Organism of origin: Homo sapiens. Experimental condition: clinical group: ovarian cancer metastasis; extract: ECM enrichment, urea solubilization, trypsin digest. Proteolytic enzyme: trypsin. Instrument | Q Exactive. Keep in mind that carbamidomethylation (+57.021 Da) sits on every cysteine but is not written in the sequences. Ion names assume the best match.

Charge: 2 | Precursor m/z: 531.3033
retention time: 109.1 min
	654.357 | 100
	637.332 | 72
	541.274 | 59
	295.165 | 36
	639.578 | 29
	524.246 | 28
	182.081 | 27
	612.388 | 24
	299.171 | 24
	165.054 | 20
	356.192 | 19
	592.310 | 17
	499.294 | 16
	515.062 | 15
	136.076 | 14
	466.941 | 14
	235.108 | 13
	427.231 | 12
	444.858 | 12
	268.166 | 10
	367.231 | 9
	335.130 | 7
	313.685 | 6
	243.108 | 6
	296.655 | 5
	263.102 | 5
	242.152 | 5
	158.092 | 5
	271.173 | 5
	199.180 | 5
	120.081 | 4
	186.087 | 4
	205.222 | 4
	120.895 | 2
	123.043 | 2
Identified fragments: 654.357 [b6+], 637.332 [b6-NH3+], 541.274 [b5+], 295.165 [y2+], 524.246 [b5-NH3+], 182.081 [y1+], 299.171 [b3+], 356.192 [internal LQN], 136.076 [immonium Y], 427.231 [b4+], 243.108 [internal QN], 242.152 [internal LQ], 158.092 [a2+], 271.173 [a3+], 186.087 [b2+]
Matches:
1) NALQNIILY: 0.99
Formula: C49H80N12O14; Calculated mass: 1060.5917 Da; Precursor error: +0.3 ppm; Intensity explained: 66%; From protein: Periostin (POSTN, Q15063); Location: 557-565; Precursor neutral mass: 1060.592 Da